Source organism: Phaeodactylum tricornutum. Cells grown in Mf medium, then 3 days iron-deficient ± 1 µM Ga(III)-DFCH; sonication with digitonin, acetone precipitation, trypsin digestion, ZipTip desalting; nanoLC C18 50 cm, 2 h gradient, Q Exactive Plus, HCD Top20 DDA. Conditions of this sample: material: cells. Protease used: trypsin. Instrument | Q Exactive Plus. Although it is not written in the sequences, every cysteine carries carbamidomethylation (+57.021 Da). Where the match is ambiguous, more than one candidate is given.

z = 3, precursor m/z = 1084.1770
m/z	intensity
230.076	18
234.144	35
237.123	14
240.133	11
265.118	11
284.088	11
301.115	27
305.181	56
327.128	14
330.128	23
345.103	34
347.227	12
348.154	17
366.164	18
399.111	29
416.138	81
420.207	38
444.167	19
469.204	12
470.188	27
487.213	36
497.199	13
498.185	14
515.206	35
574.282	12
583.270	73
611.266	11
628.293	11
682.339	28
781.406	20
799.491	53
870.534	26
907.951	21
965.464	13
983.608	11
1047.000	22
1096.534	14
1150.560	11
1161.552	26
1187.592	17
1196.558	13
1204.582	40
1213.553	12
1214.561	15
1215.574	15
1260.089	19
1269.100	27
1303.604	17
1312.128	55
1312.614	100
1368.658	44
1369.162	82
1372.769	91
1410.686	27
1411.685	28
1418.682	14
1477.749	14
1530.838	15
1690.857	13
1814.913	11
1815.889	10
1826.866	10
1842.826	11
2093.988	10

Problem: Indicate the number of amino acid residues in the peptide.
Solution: Length: 29 residues.

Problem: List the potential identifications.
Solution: ANDDVLSQSEVYDFTRPVFGNDVVYDASK 99%

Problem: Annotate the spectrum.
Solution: 230.076 -> internal ND, 234.144 -> y2, 284.088 -> b3-NH3, 301.115 -> b3, 305.181 -> y3, 330.128 -> internal DDV, 345.103 -> internal NDD, 399.111 -> b4-NH3, 416.138 -> b4, 420.207 -> y4, 487.213 -> a5, 497.199 -> b5-H2O, 498.185 -> b5-NH3, 515.206 -> b5, 583.270 -> y5, 611.266 -> b6-NH3, 628.293 -> b6, 682.339 -> y6, 781.406 -> y7, 907.951 -> y16(2+), 965.464 -> y17(2+), 1047.000 -> y18(2+), 1096.534 -> y19(2+), 1196.558 -> y11-H2O, 1204.582 -> y21(2+), 1214.561 -> y11, 1215.574 -> y11 iso1, 1260.089 -> y22-NH3(2+), 1312.128 -> y23(2+), 1368.658 -> y24(2+), 1369.162 -> y24(2+) iso1, 1410.686 -> y13, 1411.685 -> y13 iso1, 1814.913 -> y16
Apparently also in the isolation window: TYTLCGTPEYLAPEIILSK/2 at m/z 1085.06, with 265.118 -> b2, 347.227 -> y3, 366.164 -> b3, 799.491 -> y7, 983.608 -> y9, 1372.769 -> y12, 1530.838 -> y14, 1690.857 -> y15